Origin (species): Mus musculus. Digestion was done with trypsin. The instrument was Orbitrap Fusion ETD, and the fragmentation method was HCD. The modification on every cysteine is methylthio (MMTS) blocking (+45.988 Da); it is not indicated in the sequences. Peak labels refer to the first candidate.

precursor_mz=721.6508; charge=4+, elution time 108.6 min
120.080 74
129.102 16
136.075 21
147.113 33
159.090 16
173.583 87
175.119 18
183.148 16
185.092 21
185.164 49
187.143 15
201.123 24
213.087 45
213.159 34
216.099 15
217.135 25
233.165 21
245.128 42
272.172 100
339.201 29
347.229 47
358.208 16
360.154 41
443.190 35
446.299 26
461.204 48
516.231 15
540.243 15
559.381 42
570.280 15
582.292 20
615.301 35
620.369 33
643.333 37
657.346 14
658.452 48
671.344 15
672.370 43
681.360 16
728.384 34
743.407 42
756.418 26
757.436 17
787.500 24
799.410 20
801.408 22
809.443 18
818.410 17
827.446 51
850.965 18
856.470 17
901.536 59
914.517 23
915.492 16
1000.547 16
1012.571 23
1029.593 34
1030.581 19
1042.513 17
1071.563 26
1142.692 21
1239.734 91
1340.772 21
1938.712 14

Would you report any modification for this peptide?
No.

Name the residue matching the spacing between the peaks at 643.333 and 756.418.
Peak-to-peak difference 113.085; matches leucine or isoleucine (L/I), residue mass 113.084.

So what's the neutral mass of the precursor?
The neutral mass is 2882.574 Da, from (m/z − 1.00728) × 4.

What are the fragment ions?
imm F at 120.080; y1-H2O at 129.102; y1 at 147.113; int(PD-CO) at 185.092; a2 at 185.164; int(SL) at 201.123; int(PD) at 213.087; b2 at 213.159; int(PF-CO) at 217.135; int(PF) at 245.128; int(PLQ) at 339.201; y3 at 347.229; int(PDF) at 360.154; y4 at 446.299; int(PDFT) at 461.204; y5 at 559.381; int(PLQNE) at 582.292; y11^2 at 620.369; b6 at 643.333; y6 at 658.452; int(PDFTPL) at 671.344; int(PLQNEV) at 681.360; b7 at 756.418; y7 at 787.500; b8-H2O at 809.443; b8 at 827.446; y8 at 901.536; y9-NH3 at 1012.571; y9 at 1029.593; b10 at 1071.563; y10 at 1142.692; y11 at 1239.734; y12 at 1340.772

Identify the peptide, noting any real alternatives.
VLVDTDIAPFIPDFTPLQNEVLVSLK
Chance of being right: 99%
Competing matches: n/a